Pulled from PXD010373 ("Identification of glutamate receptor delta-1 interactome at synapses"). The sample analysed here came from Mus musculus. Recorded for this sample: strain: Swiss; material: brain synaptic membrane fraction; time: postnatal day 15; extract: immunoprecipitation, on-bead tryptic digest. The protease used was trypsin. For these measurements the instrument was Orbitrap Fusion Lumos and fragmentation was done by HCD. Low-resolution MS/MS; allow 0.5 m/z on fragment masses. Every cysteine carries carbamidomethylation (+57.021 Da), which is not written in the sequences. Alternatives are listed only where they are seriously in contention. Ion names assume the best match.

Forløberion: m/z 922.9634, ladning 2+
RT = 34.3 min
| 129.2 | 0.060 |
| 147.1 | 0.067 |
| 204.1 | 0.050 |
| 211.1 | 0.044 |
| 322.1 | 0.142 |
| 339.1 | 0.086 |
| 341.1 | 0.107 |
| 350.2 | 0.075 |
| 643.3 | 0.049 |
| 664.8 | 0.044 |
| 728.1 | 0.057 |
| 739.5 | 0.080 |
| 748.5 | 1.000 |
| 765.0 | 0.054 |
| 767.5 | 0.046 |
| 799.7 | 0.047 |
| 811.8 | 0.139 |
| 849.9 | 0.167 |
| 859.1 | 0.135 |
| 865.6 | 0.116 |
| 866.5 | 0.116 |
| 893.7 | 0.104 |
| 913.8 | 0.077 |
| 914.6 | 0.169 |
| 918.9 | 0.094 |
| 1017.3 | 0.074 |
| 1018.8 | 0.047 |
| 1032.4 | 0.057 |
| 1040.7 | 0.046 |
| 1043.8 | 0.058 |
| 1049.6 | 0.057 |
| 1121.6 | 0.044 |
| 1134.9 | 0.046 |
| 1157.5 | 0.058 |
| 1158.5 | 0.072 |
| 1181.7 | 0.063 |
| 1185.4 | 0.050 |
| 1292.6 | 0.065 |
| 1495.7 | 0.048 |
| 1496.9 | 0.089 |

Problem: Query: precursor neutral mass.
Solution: Applying (m/z − 1.00728) × 2 yields 1843.912 Da.

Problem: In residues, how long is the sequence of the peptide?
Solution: A total of 15 residues.

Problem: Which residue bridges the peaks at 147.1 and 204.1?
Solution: The gap is 57.0, which matches glycine (G), residue mass 57.0.

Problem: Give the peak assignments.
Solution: 147.1 [y1 +K], 204.1 [y2 +G], 341.1 [y3 +H], 643.3 [y11^2], 1495.7 [y13 +PL], 748.5 [y13^2], 350.2 [b2 +WY], 849.9 [b14^2], 129.2 [y1-H2O], 739.5 [y13-H2O^2], 1158.5 [b9-NH3], 322.1 [a2]

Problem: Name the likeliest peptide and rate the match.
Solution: WYPLKEQTESIEHGK [high, 99%]

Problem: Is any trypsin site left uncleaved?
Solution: Yes; the enzyme missed 1, after K5.

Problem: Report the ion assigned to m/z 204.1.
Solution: The peak at m/z 204.1 is assigned to y2, which represents the last 2 residues (GK), charge 1+.